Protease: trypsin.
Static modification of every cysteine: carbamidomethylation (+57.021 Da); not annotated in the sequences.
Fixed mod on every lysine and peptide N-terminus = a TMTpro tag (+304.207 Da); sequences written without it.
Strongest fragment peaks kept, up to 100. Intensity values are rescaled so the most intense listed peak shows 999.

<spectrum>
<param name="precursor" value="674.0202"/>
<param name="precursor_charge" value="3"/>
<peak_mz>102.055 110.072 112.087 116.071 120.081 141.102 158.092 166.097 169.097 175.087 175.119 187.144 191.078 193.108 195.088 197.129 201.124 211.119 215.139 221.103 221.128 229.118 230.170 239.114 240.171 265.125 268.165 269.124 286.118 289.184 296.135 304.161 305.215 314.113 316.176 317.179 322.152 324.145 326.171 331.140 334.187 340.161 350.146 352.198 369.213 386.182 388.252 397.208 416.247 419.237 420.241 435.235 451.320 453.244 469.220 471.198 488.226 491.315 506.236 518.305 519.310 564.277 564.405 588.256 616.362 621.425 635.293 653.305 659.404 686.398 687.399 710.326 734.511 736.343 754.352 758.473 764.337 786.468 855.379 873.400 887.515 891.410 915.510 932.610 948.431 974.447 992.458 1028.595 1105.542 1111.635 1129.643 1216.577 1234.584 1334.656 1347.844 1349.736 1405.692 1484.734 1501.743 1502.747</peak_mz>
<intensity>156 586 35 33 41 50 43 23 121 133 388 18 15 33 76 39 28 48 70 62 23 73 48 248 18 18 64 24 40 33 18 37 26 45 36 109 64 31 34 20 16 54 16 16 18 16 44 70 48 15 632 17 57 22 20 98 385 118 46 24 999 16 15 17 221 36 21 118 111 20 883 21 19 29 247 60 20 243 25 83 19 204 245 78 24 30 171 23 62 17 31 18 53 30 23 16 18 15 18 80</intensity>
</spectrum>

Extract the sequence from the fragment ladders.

The precursor has m/z 674.0202 and charge 3+, which gives a neutral mass of 2019.039 Da.

y ions in order from the C-terminus, measured from water plus a proton (19.018):
y1 175.119: +156.101 = R
y2 304.161: +129.042 = E
y(n) 506.236: +202.075 = possibly A + M, or D + S (order not shown)
y(n) 653.305: +147.069 = F
y(n) 754.352: +101.047 = T
y(n) 891.410: +137.058 = H
y(n) 992.458: +101.048 = T
y(n) 1105.542: +113.084 = L/I
y(n) 1234.584: +129.042 = E
y(n) 1501.743: +267.159 = a gap, left open
The whole peptide (MH+) lies 518.30 above the last y ion, matching possibly D + V, after taking off the terminal +304.21 (order not shown)

b ladder (N-terminus first), start = proton (1.007):
b1 420.241: +419.234 = D with the terminal +304.21
b2 519.310: +99.069 = V
b3 616.362: +97.052 = P
b4 687.399: +71.037 = A
b5 786.468: +99.069 = V
b6 915.510: +129.042 = E
b7 1028.595: +113.085 = L/I
b8 1129.643: +101.048 = T

Together the steps give DVPAVELTHTF[202.075]ER, with each open stretch written as its mass. L stands for leucine or isoleucine, which have the same mass.

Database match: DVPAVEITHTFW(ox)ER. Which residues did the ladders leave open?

202.075 = W(ox) (calculated 202.074)
Calculated mass 2019.039 Da; observed 2019.039 Da.

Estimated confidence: 90%
Identified fragments: 519.31 [b2], 687.40 [b4], 420.24 [b1], 110.07 [imm. H], 175.12 [y1], 488.23 [y3-H2O], 239.11 [internal-TH], 754.35 [y5], 915.51 [b6], 786.47 [b5], 616.36 [b3], 891.41 [y6], 992.46 [y7], 102.06 [imm. E], 169.10 [internal-PA], 491.32 [a2], 653.31 [y4], 659.40 [a4], 873.40 [y6-H2O], 229.12 [internal-VE], 397.21 [internal-PAVE], 215.14 [internal-IT], 322.15 [internal-THT-H2O], 268.17 [internal-VPA], 1105.54 [y8], 221.10 [internal-TH-H2O], 758.47 [a5], 340.16 [internal-THT], 1234.58 [y9], 141.10 [internal-PA-CO], 211.12 [internal-TH-CO], 506.24 [y3], 158.09 [y1-NH3], 120.08 [imm. F], 197.13 [internal-VP], 304.16 [y2], 112.09 [imm. R-NH3], 1129.64 [b8], 974.45 [y7-H2O], 736.34 [y5-H2O], 201.12 [internal-VE-CO], 305.22 [cleaved tag], 1028.60 [b7], 453.24 [internal-ITHT], 635.29 [y4-H2O], 887.52 [a6], 1501.74 [y12], 1216.58 [y9-H2O], 187.14 [internal-IT-CO], 1111.64 [b8-H2O], 588.26 [internal-HTFW(ox)], 386.18 [internal-HTF], 334.19 [internal-ITH-H2O], 352.20 [internal-ITH], 1349.74 [b10-H2O]